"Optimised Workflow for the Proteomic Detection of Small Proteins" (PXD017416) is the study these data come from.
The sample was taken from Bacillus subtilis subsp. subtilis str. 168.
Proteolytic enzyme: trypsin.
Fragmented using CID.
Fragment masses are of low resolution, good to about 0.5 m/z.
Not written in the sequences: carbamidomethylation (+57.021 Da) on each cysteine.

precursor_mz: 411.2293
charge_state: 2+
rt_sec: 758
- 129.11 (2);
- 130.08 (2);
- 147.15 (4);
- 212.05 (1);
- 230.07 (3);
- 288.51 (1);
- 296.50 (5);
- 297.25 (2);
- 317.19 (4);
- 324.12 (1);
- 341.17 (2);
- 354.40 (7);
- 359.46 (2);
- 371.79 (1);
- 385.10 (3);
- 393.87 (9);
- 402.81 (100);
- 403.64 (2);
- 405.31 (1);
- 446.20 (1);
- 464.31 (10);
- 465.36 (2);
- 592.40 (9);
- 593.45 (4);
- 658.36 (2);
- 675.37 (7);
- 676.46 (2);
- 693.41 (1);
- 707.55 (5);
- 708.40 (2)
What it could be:
1) NDKFGIK: almost certain
PTMs: none | Formula: C37H60N10O11 | Calculated monoisotopic mass: 820.4443 Da | Bonds covered: 5 of 6 | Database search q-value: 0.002 | Protein match: Glyceraldehyde-3-phosphate dehydrogenase 1 (gapA, P09124) | Neutral mass: 820.444 Da
Marked peaks:
y1: 147.15
y3: 317.19
y4: 464.31
y5: 592.40
y6: 707.55
y6²⁺: 354.40
b2: 230.07
b6: 675.37
y1-H2O: 129.11
b3-NH3: 341.17
y4 iso1: 465.36
y5 iso1: 593.45
b6 iso1: 676.46
y6 iso1: 708.40